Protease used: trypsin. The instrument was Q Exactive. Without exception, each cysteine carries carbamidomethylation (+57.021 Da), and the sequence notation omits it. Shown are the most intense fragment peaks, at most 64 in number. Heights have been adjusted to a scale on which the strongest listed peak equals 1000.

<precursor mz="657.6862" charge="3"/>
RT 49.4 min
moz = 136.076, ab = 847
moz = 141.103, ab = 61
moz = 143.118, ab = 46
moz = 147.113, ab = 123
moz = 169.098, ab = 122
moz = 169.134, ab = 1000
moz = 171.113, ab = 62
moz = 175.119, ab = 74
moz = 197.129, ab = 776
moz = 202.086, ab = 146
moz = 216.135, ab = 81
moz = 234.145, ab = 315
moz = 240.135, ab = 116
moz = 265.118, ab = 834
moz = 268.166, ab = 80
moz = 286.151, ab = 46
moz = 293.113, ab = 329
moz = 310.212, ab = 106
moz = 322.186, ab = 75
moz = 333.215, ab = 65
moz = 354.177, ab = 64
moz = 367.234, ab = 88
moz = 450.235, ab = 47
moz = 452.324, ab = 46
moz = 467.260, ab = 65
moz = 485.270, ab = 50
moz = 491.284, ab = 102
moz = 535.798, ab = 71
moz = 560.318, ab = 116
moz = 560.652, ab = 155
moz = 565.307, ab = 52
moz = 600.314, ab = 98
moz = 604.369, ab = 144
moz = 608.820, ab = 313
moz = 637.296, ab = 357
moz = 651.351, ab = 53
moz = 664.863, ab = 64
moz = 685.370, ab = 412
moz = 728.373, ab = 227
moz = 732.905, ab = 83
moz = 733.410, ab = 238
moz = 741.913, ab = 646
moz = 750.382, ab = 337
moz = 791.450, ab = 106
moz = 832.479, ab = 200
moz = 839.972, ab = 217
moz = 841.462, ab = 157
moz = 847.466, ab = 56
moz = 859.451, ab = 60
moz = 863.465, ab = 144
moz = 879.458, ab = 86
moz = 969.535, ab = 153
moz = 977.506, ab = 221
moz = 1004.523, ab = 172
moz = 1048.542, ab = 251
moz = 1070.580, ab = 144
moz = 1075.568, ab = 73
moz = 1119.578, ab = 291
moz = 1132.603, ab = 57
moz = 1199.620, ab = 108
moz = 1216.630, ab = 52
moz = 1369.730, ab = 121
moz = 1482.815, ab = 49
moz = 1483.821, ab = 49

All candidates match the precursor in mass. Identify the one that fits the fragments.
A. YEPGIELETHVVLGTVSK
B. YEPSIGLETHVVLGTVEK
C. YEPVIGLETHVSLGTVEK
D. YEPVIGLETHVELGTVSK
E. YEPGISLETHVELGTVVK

Which one? D, YEPVIGLETHVELGTVSK.

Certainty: confident, 99%
Interpreted peaks: immonium Y 136.076; internal IG-28 143.118; y1 147.113; internal IG 171.113; y2-18 216.135; y2 234.145; a2 265.118; b2 293.113; internal PVI 310.212; y3 333.215; internal PVIG 367.234; y9^2+ 485.270; y5 491.284; y10^2+ 535.798; y16^3+ 560.318; y16^3+ iso1 560.652; y11^2+ 600.314; y6 604.369; y13^2+ 685.370; y14-18^2+ 732.905; y7 733.410; y14^2+ 741.913; y15^2+ 791.450; y8 832.479; y16^2+ 839.972; y9 969.535; y10 1070.580; y11 1199.620; y13 1369.730; y14 1482.815; y14 iso1 1483.821
Another precursor seems to contribute: VPAANLIGEEFR [z=2] - y1 175.119; b2 197.129; b3 268.166; y2 322.186; y5 637.296; y6 750.382; y7 863.465; y8 977.506; y9 1048.542; y10 1119.578; y11 1216.630